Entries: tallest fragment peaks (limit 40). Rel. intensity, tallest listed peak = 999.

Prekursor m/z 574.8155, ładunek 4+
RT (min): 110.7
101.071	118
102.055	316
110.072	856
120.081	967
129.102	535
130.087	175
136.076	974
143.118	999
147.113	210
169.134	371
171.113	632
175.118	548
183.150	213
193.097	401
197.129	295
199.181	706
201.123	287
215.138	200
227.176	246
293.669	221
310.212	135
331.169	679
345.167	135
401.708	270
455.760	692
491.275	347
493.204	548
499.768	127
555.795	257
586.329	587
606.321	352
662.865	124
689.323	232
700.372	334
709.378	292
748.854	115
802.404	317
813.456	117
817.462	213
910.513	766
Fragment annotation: 175.12 = y_1, 586.33 = y_5, 293.67 = y_5++, 700.37 = y_6, 813.46 = y_7, 910.51 = y_8, 455.76 = y_8++, 491.28 = y_9++, 555.80 = y_10++, 606.32 = y_11++, 662.87 = y_12++, 817.46 = y_15++, 709.38 = y_19+++, 171.11 = b_2, 143.12 = a_2, 169.13 = internal PV-CO, 197.13 = internal PV, 199.18 = internal LL-CO, 215.14 = internal LT, 227.18 = internal LL, 310.21 = internal PVL, 493.20 = internal PEEH, 689.32 = internal PEEHPV, 102.06 = E immonium, 110.07 = H immonium
Peptide call: VAPEEHPVLLTEAPLNPKAN(+0.98)R
ID confidence: 99%
Other possibilities: n/a
Formula: C102H166N28O32
Share of listed intensity explained: 65%
Bond coverage: 11 of 20
Measured neutral mass: 2295.233 Da
Order taken from the database: V1-A2, P3-H6, P7-L9, P17-N20

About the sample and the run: Species sampled: Homo sapiens. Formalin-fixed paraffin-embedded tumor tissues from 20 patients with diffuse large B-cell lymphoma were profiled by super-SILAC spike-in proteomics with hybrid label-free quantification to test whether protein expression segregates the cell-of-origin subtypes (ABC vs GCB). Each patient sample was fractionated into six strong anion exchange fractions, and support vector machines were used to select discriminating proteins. Sample conditions: material: formalin-fixed paraffin-embedded tumor tissue; clinical group: diffuse large B-cell lymphoma; mixed: patient tumor and super-SILAC cell line standard; extract: tryptic peptides, strong anion exchange fractionation. Protease for the digest: trypsin. Ions fragmented via HCD.